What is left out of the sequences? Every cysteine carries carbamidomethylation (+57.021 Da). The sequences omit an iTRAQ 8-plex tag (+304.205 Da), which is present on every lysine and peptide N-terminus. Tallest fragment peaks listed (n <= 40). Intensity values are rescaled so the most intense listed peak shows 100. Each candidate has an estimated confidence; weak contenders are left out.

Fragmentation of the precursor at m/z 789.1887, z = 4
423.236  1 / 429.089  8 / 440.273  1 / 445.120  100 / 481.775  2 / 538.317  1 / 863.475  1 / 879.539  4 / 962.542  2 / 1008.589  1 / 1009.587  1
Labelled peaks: y8(2+) = 440.273, b6 = 863.475, y8 = 879.539, b7 = 962.542, y9 = 1008.589, y9 M+1 = 1009.587
Proposed peptide: SELASAVLEAVENNTLSIEPVGLQPIR, low
Neutral mass: 3152.726 Da

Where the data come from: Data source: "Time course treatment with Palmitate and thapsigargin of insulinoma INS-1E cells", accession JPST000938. Source species: Rattus rattus. The sample: material: INS-1E insulinoma cells; strain: INS-1E. The sample was digested using trypsin. The spectra come from LTQ Orbitrap Velos, and fragmentation was by HCD.